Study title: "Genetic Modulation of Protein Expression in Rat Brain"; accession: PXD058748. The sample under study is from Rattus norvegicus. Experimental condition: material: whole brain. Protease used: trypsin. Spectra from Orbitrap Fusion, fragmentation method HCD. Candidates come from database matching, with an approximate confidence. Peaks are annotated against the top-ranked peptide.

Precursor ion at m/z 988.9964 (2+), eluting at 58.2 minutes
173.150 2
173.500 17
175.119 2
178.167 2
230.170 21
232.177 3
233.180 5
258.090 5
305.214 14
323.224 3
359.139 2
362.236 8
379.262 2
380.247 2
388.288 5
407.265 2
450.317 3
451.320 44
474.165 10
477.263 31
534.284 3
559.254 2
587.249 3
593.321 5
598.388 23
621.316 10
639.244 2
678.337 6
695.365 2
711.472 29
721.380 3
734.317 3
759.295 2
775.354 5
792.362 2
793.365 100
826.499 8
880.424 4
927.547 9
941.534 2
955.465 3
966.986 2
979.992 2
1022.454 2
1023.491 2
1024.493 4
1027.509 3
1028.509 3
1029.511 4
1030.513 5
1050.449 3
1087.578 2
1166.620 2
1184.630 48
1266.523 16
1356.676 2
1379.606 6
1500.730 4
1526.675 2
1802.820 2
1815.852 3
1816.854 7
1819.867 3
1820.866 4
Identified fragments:
451.320,y1+
598.388,y2+
711.472,y3+
826.499,y4+
927.547,y5+
1087.578,y6+
1184.630,y7+
1356.676,y9+
1500.730,y11+
362.236,b1+
477.263,b2+
534.284,b3+
621.316,b4+
678.337,b5+
793.365,b6+
1050.449,b8+
1266.523,b10+
1379.606,b11+
1526.675,b12+
1166.620,y7-H2O+
775.354,b6-H2O+
593.321,a4+
1022.454,a8+
979.992,precursor-H2O++
258.090,int. PC[Carbamidomethyl]
359.139,int. PC[Carbamidomethyl]T
474.165,int. DPC[Carbamidomethyl]T
587.249,int. PC[Carbamidomethyl]TDL
734.317,int. PC[Carbamidomethyl]TDLF
305.214,cleaved tag
Matches:
1. [TMTpro]-GDGSGDPC[Carbamidomethyl]TDLFK[TMTpro], probability 99%
Calculated monoisotopic mass: 1975.9806 Da; Error: -1.2 ppm; Share of listed intensity explained: 75%; Bond coverage: 12 of 12; Neutral mass: 1975.978 Da